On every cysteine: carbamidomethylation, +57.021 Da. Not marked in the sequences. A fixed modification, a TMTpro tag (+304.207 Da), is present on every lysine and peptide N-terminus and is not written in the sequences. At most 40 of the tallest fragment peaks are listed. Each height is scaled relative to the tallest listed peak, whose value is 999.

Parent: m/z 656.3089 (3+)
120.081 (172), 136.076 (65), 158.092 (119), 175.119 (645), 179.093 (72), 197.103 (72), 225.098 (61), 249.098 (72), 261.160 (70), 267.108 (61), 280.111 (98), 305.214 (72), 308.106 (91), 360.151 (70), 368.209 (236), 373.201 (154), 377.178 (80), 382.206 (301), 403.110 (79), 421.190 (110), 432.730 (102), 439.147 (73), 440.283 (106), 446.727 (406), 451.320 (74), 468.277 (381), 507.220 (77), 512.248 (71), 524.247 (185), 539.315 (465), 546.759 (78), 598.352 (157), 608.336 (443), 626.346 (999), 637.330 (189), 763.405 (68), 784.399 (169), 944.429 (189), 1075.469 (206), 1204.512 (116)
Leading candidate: YASHEMCFLFSDR
Posterior probability: 99%
Mods: only the fixed ones
Elemental formula: C81[13C]7H128N20[15N]2O25S2
Share of listed intensity explained: 91%
Backbone bonds with an ion: 11 of 12
Precursor neutral mass: 1965.905 Da
Fragment ions: immonium F at 120.081; immonium Y at 136.076; y1-NH3 at 158.092; y1 at 175.119; SH-CO internal at 197.103; SH internal at 225.098; HE-H2O internal at 249.098; FL internal at 261.160; HE internal at 267.108; CF-CO internal at 280.111; whole tag at 305.214; CF internal at 308.106; y3-NH3 at 360.151; b4-H2O^2+ at 373.201; y3 at 377.178; b4^2+ at 382.206; CFL internal at 421.190; MCF internal at 439.147; a1 at 440.283; b5^2+ at 446.727; b1 at 468.277; y4-NH3 at 507.220; b6^2+ at 512.248; y4 at 524.247; b2 at 539.315; a3 at 598.352; b3-H2O at 608.336; b3 at 626.346; y5 at 637.330; b4 at 763.405; y6 at 784.399; y7 at 944.429; y8 at 1075.469; y9 at 1204.512

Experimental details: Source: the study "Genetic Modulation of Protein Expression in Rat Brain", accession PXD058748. Organism(s): Rattus norvegicus. Conditions of this sample: material: whole brain. Enzyme used for proteolysis: trypsin. Instrument and fragmentation method: Orbitrap Fusion, HCD.